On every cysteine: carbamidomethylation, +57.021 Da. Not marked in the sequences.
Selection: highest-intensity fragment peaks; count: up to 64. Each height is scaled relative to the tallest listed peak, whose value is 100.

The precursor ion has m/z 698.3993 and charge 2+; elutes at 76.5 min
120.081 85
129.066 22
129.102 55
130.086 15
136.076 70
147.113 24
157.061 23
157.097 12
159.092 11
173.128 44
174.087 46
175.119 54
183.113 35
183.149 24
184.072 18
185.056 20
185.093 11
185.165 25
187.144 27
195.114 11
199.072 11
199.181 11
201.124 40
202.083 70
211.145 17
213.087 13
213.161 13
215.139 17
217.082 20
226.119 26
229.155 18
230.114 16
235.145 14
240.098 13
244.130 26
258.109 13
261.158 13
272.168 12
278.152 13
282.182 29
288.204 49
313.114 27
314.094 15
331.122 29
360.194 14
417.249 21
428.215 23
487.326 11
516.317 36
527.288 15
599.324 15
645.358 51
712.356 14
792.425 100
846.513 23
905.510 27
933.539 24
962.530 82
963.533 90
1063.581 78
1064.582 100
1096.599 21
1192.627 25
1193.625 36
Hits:
1) VTVYSPYVILNK: 0.99
Molecular formula: C67H106N14O18
Calculated mass: 1394.7810 Da
Error: +2.2 ppm
Share of listed intensity explained: 22%
Backbone bonds with an ion: 7 of 11
Protein: Vacuolar protein sorting-associated protein 13 (VPS13, A0ABP0CE24)
Order not fixed by the main ion series: V1-T2, P6-V8
Labelled peaks: y1-18 (129.102), y1-17 (130.086), immonium Y (136.076), y1 (147.113), a2 (173.128), b2-18 (183.113), b2 (201.124), y2-17 (244.130), y2 (261.158), b3-18 (282.182), y4 (487.326), y7 (846.513), y8 (933.539), y9 (1096.599)

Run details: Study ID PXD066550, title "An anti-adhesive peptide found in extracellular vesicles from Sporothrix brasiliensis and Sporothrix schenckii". The biological material was derived from Sporothrix sp. For digestion, trypsin was used. The measurements used Orbitrap Exploris 480 as the mass spectrometer and HCD for fragmentation.